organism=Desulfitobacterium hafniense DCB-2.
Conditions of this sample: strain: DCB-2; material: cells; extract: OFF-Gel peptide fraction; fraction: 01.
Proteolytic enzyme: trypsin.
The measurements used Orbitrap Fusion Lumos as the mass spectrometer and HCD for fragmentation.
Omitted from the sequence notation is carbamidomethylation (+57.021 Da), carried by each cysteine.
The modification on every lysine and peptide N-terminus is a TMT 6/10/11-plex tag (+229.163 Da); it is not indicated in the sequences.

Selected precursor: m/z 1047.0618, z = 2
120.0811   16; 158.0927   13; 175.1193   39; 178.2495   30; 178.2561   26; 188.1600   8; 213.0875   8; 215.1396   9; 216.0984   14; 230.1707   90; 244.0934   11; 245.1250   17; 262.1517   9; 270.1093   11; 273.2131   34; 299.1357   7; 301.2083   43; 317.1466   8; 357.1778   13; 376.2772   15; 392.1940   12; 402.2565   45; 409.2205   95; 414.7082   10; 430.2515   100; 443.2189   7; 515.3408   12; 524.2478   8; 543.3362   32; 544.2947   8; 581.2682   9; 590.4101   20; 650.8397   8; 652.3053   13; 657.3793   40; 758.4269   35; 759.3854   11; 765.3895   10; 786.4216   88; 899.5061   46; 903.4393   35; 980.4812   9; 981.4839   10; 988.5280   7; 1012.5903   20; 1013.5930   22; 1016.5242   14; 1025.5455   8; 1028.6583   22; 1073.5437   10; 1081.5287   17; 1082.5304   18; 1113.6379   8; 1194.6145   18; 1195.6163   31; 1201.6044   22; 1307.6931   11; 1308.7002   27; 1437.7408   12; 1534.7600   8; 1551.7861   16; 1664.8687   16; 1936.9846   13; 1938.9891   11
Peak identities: 120.0811 (imm(F)), 158.0927 (y1-NH3), 175.1193 (y1), 215.1396 (int. LT), 216.0984 (int. TN), 230.1707 (cleaved tag), 244.0934 (int. NE), 245.1250 (y2-NH3), 262.1517 (y2), 273.2131 (a1), 299.1357 (int. TNT-H2O), 301.2083 (b1), 317.1466 (int. TNT), 357.1778 (int. ELN), 392.1940 (y3-NH3), 402.2565 (a2), 409.2205 (y3), 430.2515 (b2), 515.3408 (a3), 524.2478 (y4), 543.3362 (b3), 581.2682 (y5), 652.3053 (y6), 657.3793 (b4), 758.4269 (a5), 765.3895 (y7), 786.4216 (b5), 899.5061 (b6), 980.4812 (y9), 981.4839 (y9 13C), 1012.5903 (b7), 1013.5930 (b7 13C), 1081.5287 (y10), 1082.5304 (y10 13C), 1113.6379 (b8), 1194.6145 (y11), 1307.6931 (y12)
Assignment: AELNEILTNTLAGDFSR (near certain, 99%)
PTMs: only the fixed ones
Theoretical neutral mass: 2092.1003 Da
Precursor error: +4.2 ppm
Share of listed intensity explained: 71%
Bond coverage: 15 of 16
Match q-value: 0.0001
Protein: ATP-dependent endonuclease of the OLD family-like protein (Dhaf_4449, B8FVQ2)
Location: 518-534
Order not fixed by the main ion series: N9-T10